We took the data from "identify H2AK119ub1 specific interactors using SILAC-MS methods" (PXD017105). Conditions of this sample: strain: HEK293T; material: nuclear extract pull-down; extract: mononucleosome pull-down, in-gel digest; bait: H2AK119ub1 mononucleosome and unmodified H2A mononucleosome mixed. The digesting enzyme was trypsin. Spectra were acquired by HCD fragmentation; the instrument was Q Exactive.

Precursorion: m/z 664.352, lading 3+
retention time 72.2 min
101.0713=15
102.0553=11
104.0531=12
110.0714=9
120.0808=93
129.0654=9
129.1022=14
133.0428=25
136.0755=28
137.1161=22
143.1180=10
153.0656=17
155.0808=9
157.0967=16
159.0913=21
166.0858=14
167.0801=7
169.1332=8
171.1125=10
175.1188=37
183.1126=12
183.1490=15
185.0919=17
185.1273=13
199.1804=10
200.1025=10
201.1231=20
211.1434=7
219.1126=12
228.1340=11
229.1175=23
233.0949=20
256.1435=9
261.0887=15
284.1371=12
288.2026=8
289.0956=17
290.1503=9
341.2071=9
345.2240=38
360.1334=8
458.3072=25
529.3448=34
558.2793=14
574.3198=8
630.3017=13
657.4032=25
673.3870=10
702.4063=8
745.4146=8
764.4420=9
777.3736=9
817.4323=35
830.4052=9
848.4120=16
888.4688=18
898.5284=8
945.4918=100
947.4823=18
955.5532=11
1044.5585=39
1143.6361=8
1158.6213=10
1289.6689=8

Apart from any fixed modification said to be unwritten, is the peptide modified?
Yes. Reportable: carbamidomethylation on C14.

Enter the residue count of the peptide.
Number of residues: 20.

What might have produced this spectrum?
LDSSGVAFAVVGAC[+57.0215]QALGLR
Confidence: very high

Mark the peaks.
101.0713 = imm. Q; 120.0808 = imm. F; 129.0654 = GA internal; 129.1022 = GV-CO internal; 133.0428 = imm. C(cam); 143.1180 = VA-CO internal; 157.0967 = GV internal; 171.1125 = VA internal; 175.1188 = y1; 185.1273 = AL internal; 200.1025 = QA internal; 201.1231 = a2; 219.1126 = AF internal; 228.1340 = GVA internal; 229.1175 = b2; 288.2026 = y2; 289.0956 = C[+57.0215]Q internal; 290.1503 = AFA internal; 345.2240 = y3; 360.1334 = AC[+57.0215]Q internal; 458.3072 = y4; 529.3448 = y5; 630.3017 = b7; 657.4032 = y6; 777.3736 = b8; 817.4323 = y7; 830.4052 = b9-H2O; 848.4120 = b9; 888.4688 = y8; 945.4918 = y9; 947.4823 = b10; 1044.5585 = y10; 1143.6361 = y11

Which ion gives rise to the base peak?
The peak at m/z 945.4918 is the ion y9, which here means the last 9 residues (GACQALGLR), charge 1+.

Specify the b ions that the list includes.
b2, b7, b8, b9 and b10.